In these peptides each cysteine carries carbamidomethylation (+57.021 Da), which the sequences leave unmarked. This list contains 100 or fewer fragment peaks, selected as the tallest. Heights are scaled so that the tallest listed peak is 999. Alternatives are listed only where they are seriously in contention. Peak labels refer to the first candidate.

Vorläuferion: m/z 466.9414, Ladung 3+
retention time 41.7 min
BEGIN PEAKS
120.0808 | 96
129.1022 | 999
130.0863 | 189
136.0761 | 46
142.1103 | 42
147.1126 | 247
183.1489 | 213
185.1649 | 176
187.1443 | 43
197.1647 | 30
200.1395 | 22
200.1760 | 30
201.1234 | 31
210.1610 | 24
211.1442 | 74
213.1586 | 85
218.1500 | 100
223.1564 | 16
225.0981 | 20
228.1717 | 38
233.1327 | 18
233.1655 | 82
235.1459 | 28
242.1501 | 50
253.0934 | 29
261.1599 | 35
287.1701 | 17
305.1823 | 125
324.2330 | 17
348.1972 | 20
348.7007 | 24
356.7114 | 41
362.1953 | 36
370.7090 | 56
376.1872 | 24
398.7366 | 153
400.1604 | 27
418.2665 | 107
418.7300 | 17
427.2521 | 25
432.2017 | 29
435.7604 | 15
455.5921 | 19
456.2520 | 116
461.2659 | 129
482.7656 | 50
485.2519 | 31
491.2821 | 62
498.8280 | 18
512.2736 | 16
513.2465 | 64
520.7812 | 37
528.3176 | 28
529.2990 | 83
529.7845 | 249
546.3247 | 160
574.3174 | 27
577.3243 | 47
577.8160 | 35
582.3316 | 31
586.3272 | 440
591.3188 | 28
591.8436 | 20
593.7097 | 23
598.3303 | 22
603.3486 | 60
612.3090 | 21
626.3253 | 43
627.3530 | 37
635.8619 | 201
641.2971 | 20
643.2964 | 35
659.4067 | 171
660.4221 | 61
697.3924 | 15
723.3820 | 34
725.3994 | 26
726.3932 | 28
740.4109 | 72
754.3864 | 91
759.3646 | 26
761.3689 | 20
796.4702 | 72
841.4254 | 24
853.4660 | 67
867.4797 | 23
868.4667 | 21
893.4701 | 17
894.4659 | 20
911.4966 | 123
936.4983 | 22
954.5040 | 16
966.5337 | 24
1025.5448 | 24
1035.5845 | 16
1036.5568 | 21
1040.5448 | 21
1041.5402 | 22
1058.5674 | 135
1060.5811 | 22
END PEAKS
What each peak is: 120.08 imm. F, 129.10 y1-18, 130.09 y1-17, 147.11 y1, 185.16 internal VL-28, 200.14 y2-18, 200.18 a2, 201.12 y2-17, 210.16 b2-18, 211.14 b2-17, 213.16 internal VL, 218.15 y2, 225.10 internal DH-28, 228.17 b2, 233.17 internal LF-28, 242.15 internal LQ, 253.09 internal DH, 261.16 internal LF, 287.17 y3-18, 305.18 y3, 324.23 b3-17, 362.20 b6-17^2+, 370.71 b6^2+, 376.19 internal LFD, 398.74 y7^2+, 400.16 internal FDH, 418.27 y4, 427.25 b7^2+, 456.25 y8^2+, 461.27 p-17^3+, 482.77 b8-17^2+, 491.28 b8^2+, 513.25 internal LFDH, 520.78 y9-18^2+, 528.32 y5-18, 529.30 y5-17, 529.78 y9^2+, 546.32 y5, 577.32 y10-18^2+, 577.82 y10-17^2+, 582.33 b10-18^2+, 586.33 y10^2+, 603.35 b5, 627.35 y11-17^2+, 635.86 y11^2+, 659.41 y6, 723.38 b6-17, 740.41 b6, 796.47 y7, 894.47 y8-17, 911.50 y8, 1040.54 y9-18, 1041.54 y9-17, 1058.57 y9
Sequence: KVLFDHLQLSAK 99%
Explained intensity: 79%; Cleavages seen: 11 of 11; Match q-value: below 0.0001

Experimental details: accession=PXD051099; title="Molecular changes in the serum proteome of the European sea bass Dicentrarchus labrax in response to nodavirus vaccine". Sample organism: Dicentrarchus labrax. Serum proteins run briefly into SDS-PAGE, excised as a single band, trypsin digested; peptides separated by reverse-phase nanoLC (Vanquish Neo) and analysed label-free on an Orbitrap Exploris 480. Experimental condition: material: blood serum. Digestion enzyme: trypsin. Note that the instrument was Orbitrap Exploris 480.